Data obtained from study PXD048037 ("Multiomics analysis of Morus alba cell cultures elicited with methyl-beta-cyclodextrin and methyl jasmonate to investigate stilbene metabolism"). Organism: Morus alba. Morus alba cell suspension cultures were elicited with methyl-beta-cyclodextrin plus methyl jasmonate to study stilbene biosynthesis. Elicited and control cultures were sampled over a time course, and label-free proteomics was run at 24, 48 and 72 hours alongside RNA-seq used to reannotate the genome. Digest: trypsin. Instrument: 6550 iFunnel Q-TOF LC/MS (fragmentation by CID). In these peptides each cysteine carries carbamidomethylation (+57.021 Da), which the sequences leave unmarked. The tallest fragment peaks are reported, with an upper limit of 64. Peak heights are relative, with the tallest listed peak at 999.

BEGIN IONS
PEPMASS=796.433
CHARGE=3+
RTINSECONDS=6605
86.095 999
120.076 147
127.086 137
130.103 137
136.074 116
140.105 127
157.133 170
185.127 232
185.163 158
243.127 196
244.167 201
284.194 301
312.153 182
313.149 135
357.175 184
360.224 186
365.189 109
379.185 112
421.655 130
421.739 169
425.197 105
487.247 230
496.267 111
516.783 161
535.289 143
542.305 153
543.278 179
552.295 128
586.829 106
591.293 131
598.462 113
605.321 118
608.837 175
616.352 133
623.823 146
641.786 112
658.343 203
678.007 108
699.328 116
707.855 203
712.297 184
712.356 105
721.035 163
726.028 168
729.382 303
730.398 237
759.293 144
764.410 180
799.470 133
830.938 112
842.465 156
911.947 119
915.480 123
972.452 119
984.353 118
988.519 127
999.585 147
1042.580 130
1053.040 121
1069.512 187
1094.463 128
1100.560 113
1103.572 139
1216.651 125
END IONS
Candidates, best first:
1. AIVEQYGQTIIESLLAK[Carbamyl]DQPK 90%
Modified residues: carbamylation on K17; Chemical formula: C106H175N27O35; Share of listed intensity explained: 35%; Bond coverage: 9 of 20; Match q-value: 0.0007; From protein: Aspartic proteinase (L484_008067, W9RRG4); Observed mass: 2386.277 Da; Residues whose order the peaks leave open: A1-I2, E4-I10, S13-L14, D18-K21
Ions assigned: 86.095 = imm L/I, 729.382 = y6, 284.194 = b3, 185.127 = b2, 487.247 = y4, 658.343 = y5, 357.175 = int(VEQ), 157.133 = a2, 421.739 = y7++, 842.465 = y7, 1103.572 = b10, 1042.580 = y9, 1216.651 = b11, 915.480 = y16-NH3++, 136.074 = imm Y, 712.356 = y6-NH3